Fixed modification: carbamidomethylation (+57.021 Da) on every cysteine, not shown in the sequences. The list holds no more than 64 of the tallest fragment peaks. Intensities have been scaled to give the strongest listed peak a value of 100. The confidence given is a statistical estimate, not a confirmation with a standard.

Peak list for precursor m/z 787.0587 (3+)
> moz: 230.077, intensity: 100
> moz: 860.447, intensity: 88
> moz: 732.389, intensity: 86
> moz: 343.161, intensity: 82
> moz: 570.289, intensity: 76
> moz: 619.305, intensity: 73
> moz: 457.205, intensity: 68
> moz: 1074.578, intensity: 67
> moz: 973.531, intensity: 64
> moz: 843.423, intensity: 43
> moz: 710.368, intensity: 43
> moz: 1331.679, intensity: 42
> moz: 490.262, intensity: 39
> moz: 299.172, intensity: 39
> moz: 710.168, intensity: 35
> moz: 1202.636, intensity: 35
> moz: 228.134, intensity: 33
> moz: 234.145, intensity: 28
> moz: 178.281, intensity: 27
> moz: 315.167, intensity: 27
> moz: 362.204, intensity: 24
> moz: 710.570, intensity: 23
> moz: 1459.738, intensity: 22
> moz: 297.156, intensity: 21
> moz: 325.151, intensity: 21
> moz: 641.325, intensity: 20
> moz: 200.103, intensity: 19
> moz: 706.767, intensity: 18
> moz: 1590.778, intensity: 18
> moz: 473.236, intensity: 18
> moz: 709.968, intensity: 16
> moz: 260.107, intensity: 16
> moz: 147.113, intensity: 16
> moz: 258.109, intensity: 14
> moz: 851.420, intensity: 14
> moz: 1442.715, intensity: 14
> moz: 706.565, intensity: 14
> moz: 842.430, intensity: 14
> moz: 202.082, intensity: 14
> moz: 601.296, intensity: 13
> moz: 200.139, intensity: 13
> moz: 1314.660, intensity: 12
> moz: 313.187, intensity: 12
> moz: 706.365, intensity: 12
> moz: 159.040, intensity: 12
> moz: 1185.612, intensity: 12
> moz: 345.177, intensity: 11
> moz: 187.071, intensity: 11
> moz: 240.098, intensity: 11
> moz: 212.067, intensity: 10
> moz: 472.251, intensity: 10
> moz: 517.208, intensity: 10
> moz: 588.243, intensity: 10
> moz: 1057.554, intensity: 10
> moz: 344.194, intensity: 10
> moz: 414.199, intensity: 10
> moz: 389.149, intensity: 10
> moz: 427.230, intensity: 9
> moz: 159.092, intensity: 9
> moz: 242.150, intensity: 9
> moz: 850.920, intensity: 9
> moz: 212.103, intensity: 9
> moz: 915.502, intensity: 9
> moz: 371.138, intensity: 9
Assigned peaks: y1 +K at 147.113, y2 +S at 234.145, y3 +Q at 362.204, y4 +Q at 490.262, y5 +E at 619.305, y6 +L at 732.389, y7 +Q at 860.447, y8 +L at 973.531, y9 +T at 1074.578, y10 +Q at 1202.636, y11 +E at 1331.679, y12 +Q at 1459.738, y13 +M at 1590.778, b1 +(carb)-D at 159.040, b2 +A at 230.077, b3 +L at 343.161, b4 +N at 457.205, b5 +L at 570.289, b6 +A at 641.325, y3-H2O at 344.194, y3-NH3 at 345.177, y4-H2O at 472.251, y4-NH3 at 473.236, y5-H2O at 601.296, y7-H2O at 842.430, y7-NH3 at 843.423, y9-NH3 at 1057.554, y10-NH3 at 1185.612, y11-NH3 at 1314.660, y12-NH3 at 1442.715, y14-H2O²⁺ at 850.920, b2-H2O at 212.067, b3-H2O at 325.151, a2 at 202.082, a3 at 315.167, int AQ at 200.103, int LN-CO at 200.139, int LN at 228.134, int QE-H2O at 240.098, int LQ at 242.150, int QE at 258.109, int QM at 260.107, int ALN at 299.172, int LAQ at 313.187, int MQE-H2O at 371.138, int MQE at 389.149, int NLAQ at 427.230, int QMQE at 517.208, y14-H2O²⁺+i at 851.420
Rank 1: (carb)-DALNLAQMQEQTLQLEQQSK
Confidence: moderate, 80%
Also possible: none of these (very weak, 20%)

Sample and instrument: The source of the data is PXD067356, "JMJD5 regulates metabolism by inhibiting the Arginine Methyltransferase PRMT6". Species listed for the study: Homo sapiens and Mus musculus. The sample: genotype: JMJD5 wild type. The digestion used trypsin. The instrument in this experiment was Orbitrap Fusion Lumos; ions were fragmented by HCD.